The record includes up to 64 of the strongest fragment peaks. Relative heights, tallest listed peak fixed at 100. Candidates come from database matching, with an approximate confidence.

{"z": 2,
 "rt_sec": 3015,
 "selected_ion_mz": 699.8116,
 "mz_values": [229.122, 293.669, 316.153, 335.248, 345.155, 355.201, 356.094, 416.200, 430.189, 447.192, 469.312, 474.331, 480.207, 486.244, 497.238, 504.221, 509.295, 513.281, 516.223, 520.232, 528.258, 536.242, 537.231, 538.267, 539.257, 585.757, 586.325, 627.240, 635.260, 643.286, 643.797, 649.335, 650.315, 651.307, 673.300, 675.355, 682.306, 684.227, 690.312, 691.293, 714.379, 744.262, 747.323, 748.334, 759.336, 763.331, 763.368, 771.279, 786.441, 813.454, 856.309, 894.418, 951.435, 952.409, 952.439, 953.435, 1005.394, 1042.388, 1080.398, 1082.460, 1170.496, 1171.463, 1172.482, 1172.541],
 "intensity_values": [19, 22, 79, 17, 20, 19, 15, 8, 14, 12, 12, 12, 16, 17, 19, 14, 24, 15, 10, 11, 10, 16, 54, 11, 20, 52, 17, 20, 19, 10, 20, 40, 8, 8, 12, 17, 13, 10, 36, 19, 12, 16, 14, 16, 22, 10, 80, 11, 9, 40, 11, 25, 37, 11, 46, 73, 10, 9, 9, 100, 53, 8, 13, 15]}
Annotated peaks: 229.122 is b2; 316.153 is b3; 416.200 is internal GMNL; 447.192 is b4; 504.221 is b5; 536.242 is y5; 635.260 is b6; 649.335 is y6; 690.312 is precursor-H2O²⁺; 763.368 is y7; 894.418 is y8; 951.435 is y9; 952.439 is y9 13C; 1082.460 is y10
Shortlist:
  N[Deamidated]LSMGMNLGNMSK with an M+1 precursor (75%)
  N[Deamidated]LSMGMNLGN[Deamidated]MSK (10%)
  something else (15%)

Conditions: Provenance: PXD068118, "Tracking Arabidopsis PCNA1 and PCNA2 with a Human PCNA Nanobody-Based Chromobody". Taxonomy: Arabidopsis thaliana. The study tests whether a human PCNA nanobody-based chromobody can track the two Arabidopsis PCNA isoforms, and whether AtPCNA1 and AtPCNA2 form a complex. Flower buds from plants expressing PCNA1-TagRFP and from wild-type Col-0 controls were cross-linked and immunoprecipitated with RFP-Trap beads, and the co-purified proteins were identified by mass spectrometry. Sample conditions: material: flower buds; genotype: pPCNA1-PCNA1-TagRFP expressing; treatment: pull-down with RFP-Trap; extract: formaldehyde cross-linked RFP-Trap immunoprecipitate. Proteins were digested with trypsin. The instrument was timsTOF Pro 2.